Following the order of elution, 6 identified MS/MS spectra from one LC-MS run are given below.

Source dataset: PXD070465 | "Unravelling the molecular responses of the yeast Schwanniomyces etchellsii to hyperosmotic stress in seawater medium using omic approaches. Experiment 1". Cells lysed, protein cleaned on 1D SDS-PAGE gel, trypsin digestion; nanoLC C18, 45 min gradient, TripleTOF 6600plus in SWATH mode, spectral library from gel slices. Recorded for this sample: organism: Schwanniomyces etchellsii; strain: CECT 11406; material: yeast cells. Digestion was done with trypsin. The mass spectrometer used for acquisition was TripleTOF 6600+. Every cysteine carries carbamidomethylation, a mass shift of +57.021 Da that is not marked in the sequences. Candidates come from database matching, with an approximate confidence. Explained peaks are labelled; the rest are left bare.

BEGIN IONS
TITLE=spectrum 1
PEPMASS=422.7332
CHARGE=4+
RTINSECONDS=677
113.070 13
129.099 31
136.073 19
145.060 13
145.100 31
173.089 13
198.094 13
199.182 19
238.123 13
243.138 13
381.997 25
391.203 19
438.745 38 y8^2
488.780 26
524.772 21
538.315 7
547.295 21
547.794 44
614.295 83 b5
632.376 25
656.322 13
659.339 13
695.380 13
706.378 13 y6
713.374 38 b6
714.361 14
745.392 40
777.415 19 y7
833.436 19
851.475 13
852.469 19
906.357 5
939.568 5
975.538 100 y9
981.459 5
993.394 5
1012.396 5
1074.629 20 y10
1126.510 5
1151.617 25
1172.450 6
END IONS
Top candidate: KPCDIVVVAHGHSLR, high
Molecular formula: C73H122N24O20S
Precursor mass error: +2.9 ppm
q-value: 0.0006
Measured neutral mass: 1686.904 Da

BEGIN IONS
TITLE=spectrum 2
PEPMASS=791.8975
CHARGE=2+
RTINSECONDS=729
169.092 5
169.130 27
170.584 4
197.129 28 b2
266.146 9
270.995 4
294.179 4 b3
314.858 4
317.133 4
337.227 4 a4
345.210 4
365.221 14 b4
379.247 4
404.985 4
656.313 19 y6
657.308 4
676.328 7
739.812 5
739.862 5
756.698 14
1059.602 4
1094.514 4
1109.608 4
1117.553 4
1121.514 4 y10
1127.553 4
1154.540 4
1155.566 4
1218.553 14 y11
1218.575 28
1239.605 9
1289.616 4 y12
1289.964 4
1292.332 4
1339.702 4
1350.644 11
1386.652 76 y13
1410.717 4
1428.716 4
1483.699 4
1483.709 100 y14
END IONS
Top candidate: VPPAPNSTYTSTYGK, high
Molecular formula: C71H107N17O24
Precursor mass error: +8.2 ppm
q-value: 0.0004
Measured neutral mass: 1581.780 Da

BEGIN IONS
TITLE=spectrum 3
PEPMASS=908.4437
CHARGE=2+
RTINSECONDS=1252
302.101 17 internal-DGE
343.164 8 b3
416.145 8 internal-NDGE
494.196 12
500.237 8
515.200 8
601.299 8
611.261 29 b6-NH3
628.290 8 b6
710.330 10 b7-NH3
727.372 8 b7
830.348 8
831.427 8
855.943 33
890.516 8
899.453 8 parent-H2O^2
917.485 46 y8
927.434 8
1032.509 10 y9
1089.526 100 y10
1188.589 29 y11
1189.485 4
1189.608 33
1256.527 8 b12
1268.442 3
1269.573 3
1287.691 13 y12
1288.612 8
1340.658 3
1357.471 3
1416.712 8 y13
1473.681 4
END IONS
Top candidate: LNDGEVVGDPMEQATLK, high
Molecular formula: C76H126N20O29S
Precursor mass error: +0.5 ppm
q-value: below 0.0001
Measured neutral mass: 1814.873 Da

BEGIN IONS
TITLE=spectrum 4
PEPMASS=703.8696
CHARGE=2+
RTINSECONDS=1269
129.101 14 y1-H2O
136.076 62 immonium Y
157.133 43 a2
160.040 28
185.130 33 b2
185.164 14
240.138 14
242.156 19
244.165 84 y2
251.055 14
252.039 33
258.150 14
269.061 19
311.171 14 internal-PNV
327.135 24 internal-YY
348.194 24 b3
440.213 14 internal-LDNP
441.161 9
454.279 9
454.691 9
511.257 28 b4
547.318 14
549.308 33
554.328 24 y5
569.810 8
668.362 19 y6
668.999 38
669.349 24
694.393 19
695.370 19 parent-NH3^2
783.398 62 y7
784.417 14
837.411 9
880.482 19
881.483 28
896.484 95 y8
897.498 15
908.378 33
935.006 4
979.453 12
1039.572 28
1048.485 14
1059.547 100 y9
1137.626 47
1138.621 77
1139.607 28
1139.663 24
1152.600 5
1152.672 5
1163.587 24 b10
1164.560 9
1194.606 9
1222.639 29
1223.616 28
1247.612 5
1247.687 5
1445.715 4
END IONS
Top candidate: ALYYLDNPNVPK, very high
Molecular formula: C66H99N15O19
Precursor mass error: +0.3 ppm
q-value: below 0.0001
Measured neutral mass: 1405.725 Da

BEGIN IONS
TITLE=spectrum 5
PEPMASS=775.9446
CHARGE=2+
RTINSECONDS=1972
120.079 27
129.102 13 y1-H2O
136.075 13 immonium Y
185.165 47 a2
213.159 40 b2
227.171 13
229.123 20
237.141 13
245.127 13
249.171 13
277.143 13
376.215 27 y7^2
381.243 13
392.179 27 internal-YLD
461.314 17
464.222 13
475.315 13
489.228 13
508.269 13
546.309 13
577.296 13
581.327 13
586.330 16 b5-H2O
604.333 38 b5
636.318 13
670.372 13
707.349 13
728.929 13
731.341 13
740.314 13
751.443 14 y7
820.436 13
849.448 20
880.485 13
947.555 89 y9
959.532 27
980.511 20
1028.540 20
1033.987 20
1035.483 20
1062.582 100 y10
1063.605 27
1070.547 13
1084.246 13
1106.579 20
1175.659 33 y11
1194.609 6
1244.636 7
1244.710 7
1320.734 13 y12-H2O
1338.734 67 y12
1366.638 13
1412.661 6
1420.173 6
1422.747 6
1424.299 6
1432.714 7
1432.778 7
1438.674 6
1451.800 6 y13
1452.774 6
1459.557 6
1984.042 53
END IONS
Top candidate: VIYLDPVIASIGYK, high
Molecular formula: C75H119N15O20
Precursor mass error: -0.6 ppm
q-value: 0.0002
Measured neutral mass: 1549.875 Da

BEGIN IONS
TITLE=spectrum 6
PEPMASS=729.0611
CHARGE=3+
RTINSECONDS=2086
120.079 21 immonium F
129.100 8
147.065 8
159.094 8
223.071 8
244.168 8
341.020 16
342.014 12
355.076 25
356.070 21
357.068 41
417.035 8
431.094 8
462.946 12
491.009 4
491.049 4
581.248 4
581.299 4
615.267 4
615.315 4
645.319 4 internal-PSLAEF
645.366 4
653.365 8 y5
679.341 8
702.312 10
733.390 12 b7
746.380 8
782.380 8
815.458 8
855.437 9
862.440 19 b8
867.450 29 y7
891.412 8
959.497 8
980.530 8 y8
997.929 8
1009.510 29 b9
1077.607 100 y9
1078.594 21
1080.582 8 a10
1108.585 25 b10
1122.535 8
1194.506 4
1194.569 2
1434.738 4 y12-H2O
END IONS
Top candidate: VQHPSLAEFVPLDVYLTTR, high
Molecular formula: C101H157N25O29
Precursor mass error: +1.6 ppm
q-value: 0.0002
Measured neutral mass: 2184.161 Da